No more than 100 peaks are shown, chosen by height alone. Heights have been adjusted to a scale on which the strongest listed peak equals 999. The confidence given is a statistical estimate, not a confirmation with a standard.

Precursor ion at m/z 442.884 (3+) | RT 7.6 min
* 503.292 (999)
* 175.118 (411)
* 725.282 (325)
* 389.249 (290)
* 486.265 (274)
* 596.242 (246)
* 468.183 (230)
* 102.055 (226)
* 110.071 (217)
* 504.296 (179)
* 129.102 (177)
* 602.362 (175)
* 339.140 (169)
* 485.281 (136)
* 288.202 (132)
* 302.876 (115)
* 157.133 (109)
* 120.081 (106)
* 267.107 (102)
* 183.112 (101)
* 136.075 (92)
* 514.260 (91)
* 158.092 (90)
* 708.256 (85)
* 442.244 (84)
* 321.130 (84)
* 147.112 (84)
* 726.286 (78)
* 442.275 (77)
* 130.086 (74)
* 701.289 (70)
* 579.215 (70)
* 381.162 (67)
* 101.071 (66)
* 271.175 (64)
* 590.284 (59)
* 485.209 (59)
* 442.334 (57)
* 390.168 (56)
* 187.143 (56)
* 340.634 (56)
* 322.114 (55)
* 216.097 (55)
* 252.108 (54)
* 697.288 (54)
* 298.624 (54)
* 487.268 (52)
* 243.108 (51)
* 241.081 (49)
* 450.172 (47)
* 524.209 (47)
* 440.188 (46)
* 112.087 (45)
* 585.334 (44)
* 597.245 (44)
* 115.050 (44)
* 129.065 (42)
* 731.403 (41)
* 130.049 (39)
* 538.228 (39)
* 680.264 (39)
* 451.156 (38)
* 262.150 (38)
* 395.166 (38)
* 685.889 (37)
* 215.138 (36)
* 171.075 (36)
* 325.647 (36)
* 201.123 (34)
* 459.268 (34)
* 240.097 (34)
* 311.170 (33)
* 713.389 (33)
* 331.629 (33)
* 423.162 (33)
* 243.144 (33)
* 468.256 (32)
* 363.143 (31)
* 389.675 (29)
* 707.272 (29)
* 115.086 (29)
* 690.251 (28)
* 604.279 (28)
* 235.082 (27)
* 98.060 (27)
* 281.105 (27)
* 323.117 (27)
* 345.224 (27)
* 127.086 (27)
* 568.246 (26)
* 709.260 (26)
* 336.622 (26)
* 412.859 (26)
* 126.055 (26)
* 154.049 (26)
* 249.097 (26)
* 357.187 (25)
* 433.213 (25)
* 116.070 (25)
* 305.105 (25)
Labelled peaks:
- 175.12: y1 +R
- 288.20: y2 +L
- 389.25: y3 +T
- 503.29: y4 +N
- 602.36: y5 +V
- 731.40: y6 +E
- 339.14: b3 +SNH
- 468.18: b4 +E
- 596.24: b5 +Q
- 298.62: b5++
- 725.28: b6 +E
- 363.14: b6++
- 158.09: y1-NH3
- 271.18: y2-NH3
- 485.28: y4-H2O
- 486.27: y4-NH3
- 243.14: y4-H2O++
- 585.33: y5-NH3
- 713.39: y6-H2O
- 321.13: b3-H2O
- 322.11: b3-NH3
- 450.17: b4-H2O
- 451.16: b4-NH3
- 579.22: b5-NH3
- 707.27: b6-H2O
- 708.26: b6-NH3
- 440.19: a4
- 568.25: a5
- 697.29: a6
- 187.14: TL-CO internal
- 215.14: TL internal
- 216.10: NT internal
- 249.10: HE-H2O internal
- 252.11: NH internal
- 267.11: HE internal
- 395.17: HEQ internal
- 524.21: HEQE internal
- 101.07: immonium Q
- 102.06: immonium E
- 110.07: immonium H
- 112.09: immonium R-NH3
- 323.12: b3-NH3 M+1
- 487.27: y4-NH3 M+1
- 504.30: y4 M+1
- 597.25: b5 M+1
- 709.26: b6-NH3 M+1
- 726.29: b6 M+1
Interpretation: SNHEQEVNTLR
Confidence: confident, 99%
Monoisotopic mass: 1325.6324 Da | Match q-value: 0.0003 | Neutral mass: 1325.630 Da | Order not shown by the fragments: S1-H3

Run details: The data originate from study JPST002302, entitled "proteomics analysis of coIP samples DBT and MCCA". Sample from Mus musculus. Experimental condition: treatment: anti-MCCA antibody pull-down. The protein sample was treated with trypsin for digestion. MS/MS on Q Exactive, fragmentation by HCD.